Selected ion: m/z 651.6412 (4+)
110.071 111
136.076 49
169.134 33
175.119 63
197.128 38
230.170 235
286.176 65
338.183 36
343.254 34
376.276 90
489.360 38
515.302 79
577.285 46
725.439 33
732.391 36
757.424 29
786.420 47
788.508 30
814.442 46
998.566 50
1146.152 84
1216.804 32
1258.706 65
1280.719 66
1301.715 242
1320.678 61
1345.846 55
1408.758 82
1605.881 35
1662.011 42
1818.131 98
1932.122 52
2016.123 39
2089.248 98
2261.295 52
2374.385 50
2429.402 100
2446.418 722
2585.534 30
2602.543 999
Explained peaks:
y1: 376.276
y2: 489.360
y5: 788.508
y7: 1216.804
y8: 1345.846
y10: 1818.131
y13: 2089.248
y15: 2261.295
b1: 343.254
b3: 515.302
b6: 786.420
b8: 1258.706
b13: 2016.123
cleaved tag: 230.170
Match: [TMT6plex]-LGDGVDK[TMT6plex]DEAK[TMT6plex]AEVLK[TMT6plex] (high)
Share of listed intensity explained: 24% | Bond coverage: 9 of 15 | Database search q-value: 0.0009 | Order not fixed by the main ion series: G2-D3, G4-D6, K7-D8, A10-K11, A12-E13

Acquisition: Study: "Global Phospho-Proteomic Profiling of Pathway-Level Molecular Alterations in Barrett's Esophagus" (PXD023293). The sample originates from Homo sapiens. Recorded for this sample: material: esophageal biopsy; multiplexed: Barrett's esophagus, paired adjacent normal and non-Barrett's control biopsies. Digest: trypsin. The data come from Q Exactive HF-X. Fragments with a clear isotope pattern were recalculated as singly charged ions.